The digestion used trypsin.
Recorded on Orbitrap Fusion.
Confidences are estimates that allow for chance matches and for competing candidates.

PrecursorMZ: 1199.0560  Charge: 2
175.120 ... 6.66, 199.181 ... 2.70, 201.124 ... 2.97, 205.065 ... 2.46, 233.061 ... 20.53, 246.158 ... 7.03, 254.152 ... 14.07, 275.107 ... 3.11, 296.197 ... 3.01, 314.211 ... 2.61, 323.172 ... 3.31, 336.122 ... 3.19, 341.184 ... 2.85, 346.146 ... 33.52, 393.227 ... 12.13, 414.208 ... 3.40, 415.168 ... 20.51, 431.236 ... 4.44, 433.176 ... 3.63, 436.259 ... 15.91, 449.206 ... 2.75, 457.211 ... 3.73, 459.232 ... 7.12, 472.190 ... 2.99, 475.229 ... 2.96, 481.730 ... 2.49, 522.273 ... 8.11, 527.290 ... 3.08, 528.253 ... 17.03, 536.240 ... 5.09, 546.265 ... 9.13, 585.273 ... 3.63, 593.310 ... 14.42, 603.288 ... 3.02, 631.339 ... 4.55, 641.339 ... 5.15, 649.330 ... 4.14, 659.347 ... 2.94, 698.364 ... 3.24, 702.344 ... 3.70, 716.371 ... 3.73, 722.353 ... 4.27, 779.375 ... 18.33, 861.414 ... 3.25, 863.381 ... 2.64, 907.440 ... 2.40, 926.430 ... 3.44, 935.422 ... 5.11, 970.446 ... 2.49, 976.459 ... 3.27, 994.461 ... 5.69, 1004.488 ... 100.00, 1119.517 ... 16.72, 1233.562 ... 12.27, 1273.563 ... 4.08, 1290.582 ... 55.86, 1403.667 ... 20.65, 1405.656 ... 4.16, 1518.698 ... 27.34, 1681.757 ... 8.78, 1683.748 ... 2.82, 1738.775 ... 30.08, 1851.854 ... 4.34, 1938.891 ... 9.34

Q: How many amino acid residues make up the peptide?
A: 22 amino acid residues.

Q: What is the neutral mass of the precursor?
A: 2396.097 Da, which is the difference m/z − 1.00728 multiplied by 2.

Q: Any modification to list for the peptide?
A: Yes, this peptide carries carboxymethylation on C2.

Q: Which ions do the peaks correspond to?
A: 175.120 y1 +R; 246.158 y2 +A; 393.227 y3 +F; 522.273 y4 +E; 593.310 y5 +A; 722.353 y6 +E; 779.375 y7 +G; 907.440 y8 +Q; 1004.488 y9 +P; 1119.517 y10 +D; 1233.562 y11 +N; 1290.582 y12 +G; 1403.667 y13 +I; 702.344 y13 2+; 1518.698 y14 +D; 1681.757 y15 +Y; 1738.775 y16 +G; 1851.854 y17 +L; 926.430 y17 2+; 1938.891 y18 +S; 233.061 b2 +AC[+58.0055]; 346.146 b3 +L; 459.232 b4 +I; 546.265 b5 +S; 659.347 b6 +L; 716.371 b7 +G; 994.461 b9 +YD; 1273.563 y12-NH3; 528.253 b5-H2O; 641.339 b6-H2O; 698.364 b7-H2O; 861.414 b8-H2O; 976.459 b9-H2O; 205.065 a2; 431.236 a4; 201.124 int IS; 275.107 int C[+58.0055]L; 296.197 int LIS-H2O; 314.211 int LIS; 336.122 int GYD; 449.206 int LGYD; 475.229 int C[+58.0055]LIS

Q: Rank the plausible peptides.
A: AC[+58.0055]LISLGYDIGNDPQGEAEFAR (high, 99%)

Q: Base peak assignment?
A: Ion y9 is the peak at m/z 1004.488: the last 9 residues (PQGEAEFAR), charge 1+.